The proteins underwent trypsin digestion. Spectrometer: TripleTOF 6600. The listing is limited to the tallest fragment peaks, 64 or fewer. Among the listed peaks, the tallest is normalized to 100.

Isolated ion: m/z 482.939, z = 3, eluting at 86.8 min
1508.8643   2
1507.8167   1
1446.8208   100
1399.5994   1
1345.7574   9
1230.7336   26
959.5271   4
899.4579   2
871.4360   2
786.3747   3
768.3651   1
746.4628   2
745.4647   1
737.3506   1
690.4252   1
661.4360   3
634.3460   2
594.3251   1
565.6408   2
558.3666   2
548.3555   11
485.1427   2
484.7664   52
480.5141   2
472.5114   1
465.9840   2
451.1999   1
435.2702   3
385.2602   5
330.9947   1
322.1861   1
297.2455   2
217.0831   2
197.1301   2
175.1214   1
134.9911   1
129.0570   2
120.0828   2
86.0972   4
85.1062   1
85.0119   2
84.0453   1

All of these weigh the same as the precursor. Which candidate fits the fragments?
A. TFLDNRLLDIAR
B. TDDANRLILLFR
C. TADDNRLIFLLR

(B)
Matches (b and y ions) = 2 for A, 11 for B and 6 for C.

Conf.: 99%
Annotated peaks:
- Imm-L/I, 86.10
- Imm-F, 120.08
- y1, 175.12
- b2, 217.08
- y2, 322.19
- y3, 435.27
- y4, 548.36
- y9²⁺, 558.37
- y5, 661.44
- b7-H2O, 768.37
- b7, 786.37
- b8, 899.46
- y10, 1230.73
- y11, 1345.76